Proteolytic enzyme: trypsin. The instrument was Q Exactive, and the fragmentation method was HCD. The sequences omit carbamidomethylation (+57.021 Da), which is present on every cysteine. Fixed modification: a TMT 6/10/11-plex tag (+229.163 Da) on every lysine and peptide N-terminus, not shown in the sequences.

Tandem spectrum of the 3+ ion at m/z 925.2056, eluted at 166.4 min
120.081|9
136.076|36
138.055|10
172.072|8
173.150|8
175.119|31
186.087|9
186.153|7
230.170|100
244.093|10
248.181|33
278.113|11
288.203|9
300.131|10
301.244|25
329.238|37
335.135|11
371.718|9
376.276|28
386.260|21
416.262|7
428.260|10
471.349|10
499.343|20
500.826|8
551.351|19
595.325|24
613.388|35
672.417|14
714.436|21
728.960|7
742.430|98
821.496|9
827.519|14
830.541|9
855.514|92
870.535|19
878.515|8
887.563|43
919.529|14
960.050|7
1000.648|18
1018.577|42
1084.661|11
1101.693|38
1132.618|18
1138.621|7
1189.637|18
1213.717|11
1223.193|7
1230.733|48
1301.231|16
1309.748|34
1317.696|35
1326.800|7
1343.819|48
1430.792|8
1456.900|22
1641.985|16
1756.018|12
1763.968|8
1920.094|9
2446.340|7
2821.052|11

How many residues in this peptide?
21 residues in total.

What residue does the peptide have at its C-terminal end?
It is arginine (R).

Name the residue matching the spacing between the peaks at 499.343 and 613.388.
The peaks are 114.045 apart, matching asparagine (N) with residue mass 114.043.

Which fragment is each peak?
175.119 (y1) | 288.203 (y2) | 416.262 (y3) | 830.541 (y5) | 887.563 (y6) | 1000.648 (y7) | 500.826 (y7 2+) | 1101.693 (y8) | 551.351 (y8 2+) | 1230.733 (y9) | 1343.819 (y10) | 672.417 (y10 2+) | 1456.900 (y11) | 728.960 (y11 2+) | 1641.985 (y13) | 821.496 (y13 2+) | 1756.018 (y14) | 878.515 (y14 2+) | 960.050 (y15 2+) | 1223.193 (y20 2+) | 329.238 (b1) | 386.260 (b2) | 499.343 (b3) | 613.388 (b4) | 742.430 (b5) | 855.514 (b6) | 1018.577 (b7) | 1132.618 (b8) | 1189.637 (b9) | 1317.696 (b10) | 1430.792 (b11) | 870.535 (y6-NH3) | 1084.661 (y8-NH3) | 1213.717 (y9-NH3) | 1326.800 (y10-NH3) | 301.244 (a1) | 471.349 (a3) | 714.436 (a5) | 827.519 (a6) | 919.529 (precursor-NH3 3+) | 172.072 (int. NG) | 186.087 (int. GQ) | 244.093 (int. NE) | 278.113 (int. YN) | 300.131 (int. NGQ) | 335.135 (int. YNG) | 136.076 (immonium Y) | 230.170 (intact tag)

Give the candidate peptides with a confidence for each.
VGLNELYNGQILETIGGKQLR
Confidence: 99%

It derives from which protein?
Periostin (POSTN, Q15063), residues 438 to 458.

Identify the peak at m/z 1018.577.
mz=1018.577; ion=b7; description=the first 7 residues (VGLNELY), charge 1+

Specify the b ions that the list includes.
b1, b2, b3, b4, b5, b6, b7, b8, b9, b10 and b11.